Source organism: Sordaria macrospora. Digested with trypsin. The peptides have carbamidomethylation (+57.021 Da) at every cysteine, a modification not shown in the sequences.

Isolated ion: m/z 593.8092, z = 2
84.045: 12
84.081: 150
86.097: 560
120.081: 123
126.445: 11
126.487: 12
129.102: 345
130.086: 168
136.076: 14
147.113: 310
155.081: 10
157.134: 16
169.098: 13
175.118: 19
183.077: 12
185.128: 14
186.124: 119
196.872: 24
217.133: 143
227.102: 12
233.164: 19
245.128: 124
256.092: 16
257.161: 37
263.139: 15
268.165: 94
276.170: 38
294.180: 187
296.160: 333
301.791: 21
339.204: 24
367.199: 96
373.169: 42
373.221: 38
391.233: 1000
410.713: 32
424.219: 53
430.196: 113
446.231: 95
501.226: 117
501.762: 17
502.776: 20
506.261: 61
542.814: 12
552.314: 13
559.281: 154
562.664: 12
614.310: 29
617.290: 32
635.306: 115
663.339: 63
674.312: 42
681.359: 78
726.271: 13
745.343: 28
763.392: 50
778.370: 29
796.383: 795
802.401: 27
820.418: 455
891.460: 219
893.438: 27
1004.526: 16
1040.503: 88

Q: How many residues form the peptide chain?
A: It has 11 residues.

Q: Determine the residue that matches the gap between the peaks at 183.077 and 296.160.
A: The residue matching the gap of 113.083 is leucine or isoleucine (L/I), residue mass 113.084.

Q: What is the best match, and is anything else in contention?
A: [-17.0265]-QALAGKEDPFK - confident

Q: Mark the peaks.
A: 84.045 is a1; 84.081 is immonium K-NH3; 86.097 is immonium L/I; 120.081 is immonium F; 129.102 is y1-H2O; 130.086 is y1-NH3; 147.113 is y1; 155.081 is a2; 157.134 is int. AL-CO; 183.077 is b2; 185.128 is int. AL; 186.124 is int. GK; 217.133 is int. PF-CO; 245.128 is int. PF; 257.161 is int. AGK; 268.165 is a3; 276.170 is y2-H2O; 294.180 is y2; 296.160 is b3; 339.204 is a4; 367.199 is b4; 373.169 is int. KED; 373.221 is y3-H2O; 391.233 is y3; 410.713 is y7^2+; 424.219 is b5; 430.196 is int. GKED; 446.231 is y8^2+; 502.776 is y9^2+; 506.261 is y4; 552.314 is b6; 617.290 is y5-H2O; 635.306 is y5; 663.339 is b7-H2O; 681.359 is b7; 763.392 is y6; 778.370 is b8-H2O; 796.383 is b8; 802.401 is y7-H2O; 820.418 is y7; 891.460 is y8; 893.438 is b9; 1004.526 is y9; 1040.503 is b10